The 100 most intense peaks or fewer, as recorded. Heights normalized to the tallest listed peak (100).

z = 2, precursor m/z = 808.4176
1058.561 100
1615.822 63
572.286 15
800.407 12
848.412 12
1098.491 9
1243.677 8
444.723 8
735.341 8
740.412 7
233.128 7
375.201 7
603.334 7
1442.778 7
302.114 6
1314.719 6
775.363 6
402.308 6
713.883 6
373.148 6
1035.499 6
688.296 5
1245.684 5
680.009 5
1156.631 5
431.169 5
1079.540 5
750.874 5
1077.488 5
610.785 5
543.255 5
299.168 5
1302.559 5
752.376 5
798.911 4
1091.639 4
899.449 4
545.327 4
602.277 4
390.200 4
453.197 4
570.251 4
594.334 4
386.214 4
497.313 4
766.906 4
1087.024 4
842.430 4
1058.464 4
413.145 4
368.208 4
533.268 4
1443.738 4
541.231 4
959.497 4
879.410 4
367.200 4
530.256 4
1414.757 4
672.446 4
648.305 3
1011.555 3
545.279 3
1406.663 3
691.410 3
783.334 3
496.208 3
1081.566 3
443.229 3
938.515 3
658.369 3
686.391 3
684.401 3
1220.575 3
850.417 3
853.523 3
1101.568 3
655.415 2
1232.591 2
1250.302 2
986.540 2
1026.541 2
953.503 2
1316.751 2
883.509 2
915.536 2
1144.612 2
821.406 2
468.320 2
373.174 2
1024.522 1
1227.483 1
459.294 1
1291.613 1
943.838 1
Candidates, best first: {"[+42.0106]-MQAGKPILYSYFR": "confident"}
PTMs: acetylation on the N-terminus; Formula: C76H114N18O19S; Monoisotopic mass: 1614.8228 Da; Precursor error: -1.4 ppm; Measured neutral mass: 1614.821 Da; Order not shown by the fragments: G4-K5, P6-I7, S10-R13
Interpreted peaks: 1058.561 y8 | 1615.822 precursor | 572.286 y4 | 848.412 y6 | 1243.677 y10 | 735.341 y5 | 1442.778 y12 | 302.114 b2 | 1314.719 y11 | 373.148 b3 | 413.145 b4-NH3 | 541.231 b5-NH3 | 1026.541 b9-H2O

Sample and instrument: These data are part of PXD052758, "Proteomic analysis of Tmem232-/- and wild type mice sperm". Sample from Mus musculus. Enzyme used for proteolysis: trypsin. Instrument for these spectra: timsTOF Pro. These are deconvoluted peaks, so an ion of higher charge, the precursor included, can appear at its 1+ m/z.